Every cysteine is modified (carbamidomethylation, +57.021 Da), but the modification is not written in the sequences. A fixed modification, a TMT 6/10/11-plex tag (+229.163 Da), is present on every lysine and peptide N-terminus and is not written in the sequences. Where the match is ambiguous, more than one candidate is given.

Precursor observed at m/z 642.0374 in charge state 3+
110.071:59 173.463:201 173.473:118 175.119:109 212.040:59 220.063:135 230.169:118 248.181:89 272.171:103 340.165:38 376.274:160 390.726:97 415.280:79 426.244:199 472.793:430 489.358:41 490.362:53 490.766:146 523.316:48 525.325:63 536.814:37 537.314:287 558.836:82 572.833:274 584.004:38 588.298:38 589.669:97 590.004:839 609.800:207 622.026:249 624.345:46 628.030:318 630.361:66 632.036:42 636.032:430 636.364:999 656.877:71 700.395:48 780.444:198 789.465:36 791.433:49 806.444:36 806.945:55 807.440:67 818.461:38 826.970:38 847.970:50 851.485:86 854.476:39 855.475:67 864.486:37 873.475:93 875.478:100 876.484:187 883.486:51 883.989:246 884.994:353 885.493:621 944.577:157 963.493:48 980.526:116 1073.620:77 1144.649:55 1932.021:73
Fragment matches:
175.119	y1
230.169	cleaved tag
272.171	y2
390.726	y7(2+)
415.280	b3(2+)
426.244	y8(2+)
472.793	b4(2+)
490.766	y9(2+)
525.325	y4
537.314	b5(2+)
572.833	b6(2+)
636.032	parent-18(3+)
636.364	parent-17(3+)
656.877	b8(2+)
700.395	b9(2+)
780.444	y7
791.433	y12(2+)
818.461	b11-17(2+)
826.970	b11(2+)
851.485	y8
944.577	b4
963.493	y9-17
980.526	y9
1073.620	b5
1144.649	b6
Call: LKEDEAPASPRPR
Chance of being right: 99%
Modified residues: only the fixed ones | Chemical formula: C78[13C]8H144N22[15N]2O25 | Calculated mass: 1923.0944 Da | Mass error: -2.1 ppm | Intensity explained: 45% | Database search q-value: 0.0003 | Protein match: Uncharacterized protein (CTHT_0073620, G0SHW6) | Position in protein: 450-462 | Neutral mass: 1923.090 Da

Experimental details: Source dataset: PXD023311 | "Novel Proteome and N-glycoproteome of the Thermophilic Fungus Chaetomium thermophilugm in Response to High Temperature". The sample originates from Thermochaetoides thermophila. Sample details: strain: CGMCC 3.17990; material: mycelium; medium: CCM medium; time: 3 days growth; temperature: 30, 50 and 55 °C mixed in one TMT set; fraction: 1. Proteolysis: trypsin. Tandem mass spectra were obtained on Q Exactive Plus by means of HCD fragmentation.